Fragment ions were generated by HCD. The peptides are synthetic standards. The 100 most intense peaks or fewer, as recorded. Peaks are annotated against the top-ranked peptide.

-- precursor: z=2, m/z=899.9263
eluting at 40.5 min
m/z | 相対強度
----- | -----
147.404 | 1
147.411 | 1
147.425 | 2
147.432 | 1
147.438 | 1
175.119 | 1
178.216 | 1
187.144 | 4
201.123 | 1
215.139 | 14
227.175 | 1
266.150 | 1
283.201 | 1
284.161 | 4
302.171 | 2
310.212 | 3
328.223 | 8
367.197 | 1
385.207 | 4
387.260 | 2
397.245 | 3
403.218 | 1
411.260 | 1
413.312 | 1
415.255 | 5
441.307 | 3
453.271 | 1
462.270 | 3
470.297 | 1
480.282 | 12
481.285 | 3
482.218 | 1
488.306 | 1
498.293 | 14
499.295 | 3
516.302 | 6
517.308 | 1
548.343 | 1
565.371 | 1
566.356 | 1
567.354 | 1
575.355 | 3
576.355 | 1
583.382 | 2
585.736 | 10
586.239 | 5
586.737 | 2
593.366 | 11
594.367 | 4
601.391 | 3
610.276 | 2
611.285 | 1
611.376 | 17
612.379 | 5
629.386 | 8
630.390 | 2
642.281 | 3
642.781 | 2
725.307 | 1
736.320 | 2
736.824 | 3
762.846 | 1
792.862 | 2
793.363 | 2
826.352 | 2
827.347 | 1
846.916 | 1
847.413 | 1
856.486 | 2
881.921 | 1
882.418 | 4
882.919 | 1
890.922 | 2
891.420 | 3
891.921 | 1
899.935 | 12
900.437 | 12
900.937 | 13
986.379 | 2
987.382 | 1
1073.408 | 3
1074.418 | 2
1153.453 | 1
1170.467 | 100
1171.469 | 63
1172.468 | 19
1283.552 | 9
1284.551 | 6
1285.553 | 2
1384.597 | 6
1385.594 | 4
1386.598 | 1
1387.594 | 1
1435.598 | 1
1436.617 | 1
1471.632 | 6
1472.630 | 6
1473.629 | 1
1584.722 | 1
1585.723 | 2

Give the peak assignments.
y1 +R 175.119
y3 +C[Carbamidomethyl]F 482.218
y4 +Q 610.276
y5 +D 725.307
y6 +T 826.352
y7 +C[Carbamidomethyl] 986.379
y8 +S 1073.408
y9 +P 1170.467
y9++ 585.736
y10 +L 1283.552
y10++ 642.281
y11 +T 1384.597
y12 +S 1471.632
y12++ 736.320
y13 +L 1584.722
y13++ 792.862
b2 +TL 215.139
b3 +L 328.223
b4 +S 415.255
b5 +T 516.302
b6 +L 629.386
b3-H2O 310.212
b4-H2O 397.245
b5-H2O 498.293
b6-H2O 611.376
a2 187.144
a4 387.260
a5 488.306
a6 601.391
p-H2O++ 890.922
p-NH3++ 891.420
int. LS 201.123
int. LL 227.175
int. LST-H2O 284.161
int. LST 302.171
b5-H2O M+1 499.295
b5 M+1 517.308
y9++ M+1 586.239
y9++ M+2 586.737
y4 M+1 611.285
b6-H2O M+1 612.379
b6 M+1 630.390
y10++ M+1 642.781
y12++ M+1 736.824
y13++ M+1 793.363
p-NH3++ M+1 891.921
y7 M+1 987.382
y8 M+1 1074.418
y9 M+1 1171.469
y9 M+2 1172.468
y10 M+1 1284.551
y10 M+2 1285.553
y11 M+1 1385.594
y11 M+2 1386.598
y11 M+3 1387.594
y12 M+1 1472.630
y12 M+2 1473.629
y13 M+1 1585.723

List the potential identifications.
TLLSTLPSC[Carbamidomethyl]TDQC[Carbamidomethyl]FR
Chance of being right: 99%

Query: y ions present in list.
y1, y3, y4, y5, y6, y7, y8, y9, y10, y11, y12 and y13.